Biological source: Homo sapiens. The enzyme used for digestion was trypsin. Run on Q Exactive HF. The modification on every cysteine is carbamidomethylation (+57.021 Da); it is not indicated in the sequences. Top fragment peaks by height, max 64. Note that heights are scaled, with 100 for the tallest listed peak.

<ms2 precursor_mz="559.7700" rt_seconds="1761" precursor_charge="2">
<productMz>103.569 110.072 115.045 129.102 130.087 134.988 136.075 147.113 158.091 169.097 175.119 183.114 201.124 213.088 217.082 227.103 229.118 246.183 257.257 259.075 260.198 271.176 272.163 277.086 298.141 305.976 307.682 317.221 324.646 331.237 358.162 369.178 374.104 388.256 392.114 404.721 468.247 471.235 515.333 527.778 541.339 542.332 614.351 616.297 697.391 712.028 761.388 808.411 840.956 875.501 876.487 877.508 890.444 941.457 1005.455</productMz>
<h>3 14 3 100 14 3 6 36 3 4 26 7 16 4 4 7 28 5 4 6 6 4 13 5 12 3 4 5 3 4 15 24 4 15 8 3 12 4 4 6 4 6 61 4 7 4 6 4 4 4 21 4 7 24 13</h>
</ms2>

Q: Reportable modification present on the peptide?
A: Yes, modified as follows: oxidation on M4.

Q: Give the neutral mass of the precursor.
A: 1117.525 Da [(m/z − 1.00728) × 2].

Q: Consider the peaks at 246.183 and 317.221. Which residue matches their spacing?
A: A difference of 71.038 is observed; it matches alanine (A), residue mass 71.037.

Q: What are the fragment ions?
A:
- y1-18, 129.102
- y1-17, 130.087
- y1, 147.113
- a2, 201.124
- b2, 229.118
- y2, 246.183
- internal PEA, 298.141
- y6^2, 307.682
- y3, 317.221
- b3, 358.162
- internal PEAA, 369.178
- internal DEM[+15.9949]-18, 374.104
- y4, 388.256
- internal DEM[+15.9949], 392.114
- internal PEAAV, 468.247
- p-64^2, 527.778
- y6, 614.351
- y7-64, 697.391
- y7, 761.388
- y8, 890.444
- y9-64, 941.457
- y9, 1005.455

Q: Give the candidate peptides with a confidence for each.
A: IDEM[+15.9949]PEAAVK
Conf.: very likely, 90%

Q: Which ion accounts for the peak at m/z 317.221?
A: mz=317.221; ion=y3; description=the last 3 residues (AVK), charge 1+